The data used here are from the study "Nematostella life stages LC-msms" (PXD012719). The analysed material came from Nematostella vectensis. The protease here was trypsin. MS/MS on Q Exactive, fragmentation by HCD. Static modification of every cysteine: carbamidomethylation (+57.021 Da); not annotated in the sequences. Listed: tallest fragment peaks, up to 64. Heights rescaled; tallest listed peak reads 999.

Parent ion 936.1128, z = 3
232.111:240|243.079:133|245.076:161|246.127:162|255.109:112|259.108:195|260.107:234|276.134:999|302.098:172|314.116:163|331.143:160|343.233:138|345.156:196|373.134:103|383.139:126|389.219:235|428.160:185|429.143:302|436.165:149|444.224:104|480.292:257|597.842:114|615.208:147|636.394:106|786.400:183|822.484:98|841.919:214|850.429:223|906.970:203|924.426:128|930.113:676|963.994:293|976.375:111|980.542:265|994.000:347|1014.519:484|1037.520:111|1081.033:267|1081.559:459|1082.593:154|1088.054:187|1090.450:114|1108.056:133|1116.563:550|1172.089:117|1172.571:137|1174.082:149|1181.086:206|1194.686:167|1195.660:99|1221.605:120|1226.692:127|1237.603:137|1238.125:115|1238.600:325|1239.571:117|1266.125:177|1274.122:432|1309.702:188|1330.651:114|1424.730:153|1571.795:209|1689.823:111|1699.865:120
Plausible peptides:
* QMADEGFTNIQFDDLTGTWRPHVK, probability 0.99
Formula: C124H184N34O39S
Monoisotopic mass: 2805.3181 Da
Precursor mass error: -0.5 ppm
Bond coverage: 16 of 23
Source protein: phosphoethanolamine N-methyltransferase (NEMVEDRAFT_v1g245654, A7SJF3)
Observed mass: 2805.317 Da
Peak assignments: QF internal = 276.13, precursor-H2O³⁺ = 930.11, y19²⁺ = 1116.56, y17²⁺ = 1014.52, y22²⁺ = 1274.12, y21²⁺ = 1238.60, b4-NH3 = 429.14, y16²⁺ = 963.99, y8 = 980.54, y4 = 480.29, a2 = 232.11, IQF internal = 389.22, b2 = 260.11, y14²⁺ = 850.43, y14-NH3²⁺ = 841.92, y13 = 1571.80, y20²⁺ = 1181.09, y15²⁺ = 906.97, GTW internal = 345.16, y11 = 1309.70, y18²⁺ = 1088.05, b4-H2O = 428.16, y13²⁺ = 786.40, DEG internal = 302.10, y10 = 1194.69, b3-NH3 = 314.12, DE internal = 245.08, b3 = 331.14, y12 = 1424.73, b6-NH3 = 615.21, y20-NH3²⁺ = 1172.57, b2-NH3 = 243.08, y19-NH3²⁺ = 1108.06, y14 = 1699.87, y20-H2O²⁺ = 1172.09, y10²⁺ = 597.84, b10-NH3 = 1090.45, b9-H2O = 976.38, y5 = 636.39, ADEG internal = 373.13